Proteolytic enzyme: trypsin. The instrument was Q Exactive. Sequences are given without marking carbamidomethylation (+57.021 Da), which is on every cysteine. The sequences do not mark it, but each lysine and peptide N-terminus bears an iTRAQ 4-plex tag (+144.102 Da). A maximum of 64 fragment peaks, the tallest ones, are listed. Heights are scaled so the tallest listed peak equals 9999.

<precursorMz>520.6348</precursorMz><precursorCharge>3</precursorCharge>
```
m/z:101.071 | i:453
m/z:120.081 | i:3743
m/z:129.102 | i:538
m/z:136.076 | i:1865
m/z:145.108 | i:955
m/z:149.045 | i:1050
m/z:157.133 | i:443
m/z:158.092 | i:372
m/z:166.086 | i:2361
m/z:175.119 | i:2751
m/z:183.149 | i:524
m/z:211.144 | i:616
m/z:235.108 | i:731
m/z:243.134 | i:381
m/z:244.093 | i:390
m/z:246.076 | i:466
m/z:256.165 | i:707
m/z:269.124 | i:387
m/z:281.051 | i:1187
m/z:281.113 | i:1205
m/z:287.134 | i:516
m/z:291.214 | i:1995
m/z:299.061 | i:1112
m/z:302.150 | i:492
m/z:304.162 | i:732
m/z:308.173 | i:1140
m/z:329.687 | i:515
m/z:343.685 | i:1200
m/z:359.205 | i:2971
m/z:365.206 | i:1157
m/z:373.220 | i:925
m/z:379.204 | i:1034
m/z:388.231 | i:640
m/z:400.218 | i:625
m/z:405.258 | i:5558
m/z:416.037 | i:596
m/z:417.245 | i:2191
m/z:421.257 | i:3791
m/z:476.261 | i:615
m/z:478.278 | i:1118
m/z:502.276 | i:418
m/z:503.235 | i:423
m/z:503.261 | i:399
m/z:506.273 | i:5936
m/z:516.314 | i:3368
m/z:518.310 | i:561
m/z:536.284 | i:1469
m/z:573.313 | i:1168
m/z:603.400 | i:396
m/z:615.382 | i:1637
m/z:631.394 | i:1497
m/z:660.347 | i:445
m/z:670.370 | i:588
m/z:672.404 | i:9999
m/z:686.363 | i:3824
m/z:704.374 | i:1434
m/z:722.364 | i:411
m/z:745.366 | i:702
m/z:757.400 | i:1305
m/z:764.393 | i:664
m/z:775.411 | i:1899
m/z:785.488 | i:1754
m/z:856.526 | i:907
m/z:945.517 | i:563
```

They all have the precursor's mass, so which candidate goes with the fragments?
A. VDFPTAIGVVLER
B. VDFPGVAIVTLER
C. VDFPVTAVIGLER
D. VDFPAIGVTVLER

A - VDFPTAIGVVLER. b and y ions matched to peaks: 13 for A, 6 for B, 5 for C and 6 for D.

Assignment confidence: 99%
Identified fragments:
immonium F: 120.081
tag ion: 145.108
y1-NH3: 158.092
y1: 175.119
LE internal: 243.134
GVV internal: 256.165
y2-NH3: 287.134
y2: 304.162
b2: 359.205
y3-NH3: 400.218
y3: 417.245
a3: 478.278
b3: 506.273
y4: 516.314
y5: 615.382
y6: 672.404
b5-H2O: 686.363
b5: 704.374
b6-H2O: 757.400
b6: 775.411
y7: 785.488
y8: 856.526
b8: 945.517